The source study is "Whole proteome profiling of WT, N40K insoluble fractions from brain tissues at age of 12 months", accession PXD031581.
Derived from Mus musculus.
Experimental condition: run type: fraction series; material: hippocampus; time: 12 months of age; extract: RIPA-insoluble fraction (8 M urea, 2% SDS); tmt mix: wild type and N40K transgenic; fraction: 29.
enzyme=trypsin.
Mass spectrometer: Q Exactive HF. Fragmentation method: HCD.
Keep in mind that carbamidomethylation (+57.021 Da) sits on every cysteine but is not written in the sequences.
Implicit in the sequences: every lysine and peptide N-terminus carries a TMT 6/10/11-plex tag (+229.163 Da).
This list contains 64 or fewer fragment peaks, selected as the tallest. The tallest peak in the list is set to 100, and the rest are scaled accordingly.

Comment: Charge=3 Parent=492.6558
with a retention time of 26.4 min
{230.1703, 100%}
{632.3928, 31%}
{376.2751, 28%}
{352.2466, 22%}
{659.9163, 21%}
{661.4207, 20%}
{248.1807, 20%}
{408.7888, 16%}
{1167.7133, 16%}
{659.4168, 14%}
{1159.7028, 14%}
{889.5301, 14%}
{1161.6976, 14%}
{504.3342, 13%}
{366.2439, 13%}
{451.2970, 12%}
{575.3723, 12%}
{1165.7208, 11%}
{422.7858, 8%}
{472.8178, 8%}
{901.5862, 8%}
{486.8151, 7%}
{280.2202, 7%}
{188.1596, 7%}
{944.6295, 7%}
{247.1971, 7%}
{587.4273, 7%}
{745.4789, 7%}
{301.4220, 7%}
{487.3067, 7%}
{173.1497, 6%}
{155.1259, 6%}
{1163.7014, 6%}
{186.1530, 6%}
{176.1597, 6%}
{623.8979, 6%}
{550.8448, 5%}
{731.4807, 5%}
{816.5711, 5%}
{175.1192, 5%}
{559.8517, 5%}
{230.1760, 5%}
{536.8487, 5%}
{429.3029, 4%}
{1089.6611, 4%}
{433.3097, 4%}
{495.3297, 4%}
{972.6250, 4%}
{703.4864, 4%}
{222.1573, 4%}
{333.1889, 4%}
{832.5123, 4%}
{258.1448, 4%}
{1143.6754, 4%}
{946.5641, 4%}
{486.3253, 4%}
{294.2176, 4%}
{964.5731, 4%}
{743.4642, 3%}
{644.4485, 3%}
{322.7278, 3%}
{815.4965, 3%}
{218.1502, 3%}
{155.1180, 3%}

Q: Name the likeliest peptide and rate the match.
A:
#1 KGSLGAQK (99%)

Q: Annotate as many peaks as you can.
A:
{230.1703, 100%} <intact tag>
{632.3928, 31%} <y4>
{376.2751, 28%} <y1>
{352.2466, 22%} <?>
{659.9163, 21%} <?>
{661.4207, 20%} <?>
{248.1807, 20%} <?>
{408.7888, 16%} <?>
{1167.7133, 16%} <?>
{659.4168, 14%} <?>
{1159.7028, 14%} <?>
{889.5301, 14%} <y7>
{1161.6976, 14%} <?>
{504.3342, 13%} <y2>
{366.2439, 13%} <b3 2+>
{451.2970, 12%} <b5 2+>
{575.3723, 12%} <y3>
{1165.7208, 11%} <?>
{422.7858, 8%} <b4 2+>
{472.8178, 8%} <?>
{901.5862, 8%} <b5>
{486.8151, 7%} <b6 2+>
{280.2202, 7%} <?>
{188.1596, 7%} <?>
{944.6295, 7%} <a6>
{247.1971, 7%} <?>
{587.4273, 7%} <b1>
{745.4789, 7%} <y5>
{301.4220, 7%} <?>
{487.3067, 7%} <y2-NH3>
{173.1497, 6%} <?>
{155.1259, 6%} <?>
{1163.7014, 6%} <?>
{186.1530, 6%} <?>
{176.1597, 6%} <?>
{623.8979, 6%} <?>
{550.8448, 5%} <b7 2+>
{731.4807, 5%} <b3>
{816.5711, 5%} <?>
{175.1192, 5%} <?>
{559.8517, 5%} <?>
{230.1760, 5%} <?>
{536.8487, 5%} <?>
{429.3029, 4%} <?>
{1089.6611, 4%} <?>
{433.3097, 4%} <?>
{495.3297, 4%} <?>
{972.6250, 4%} <b6>
{703.4864, 4%} <a3>
{222.1573, 4%} <?>
{333.1889, 4%} <?>
{832.5123, 4%} <y6>
{258.1448, 4%} <internal-GSL>
{1143.6754, 4%} <?>
{946.5641, 4%} <?>
{486.3253, 4%} <y2-H2O>
{294.2176, 4%} <b1 2+>
{964.5731, 4%} <?>
{743.4642, 3%} <?>
{644.4485, 3%} <b2>
{322.7278, 3%} <b2 2+>
{815.4965, 3%} <?>
{218.1502, 3%} <?>
{155.1180, 3%} <?>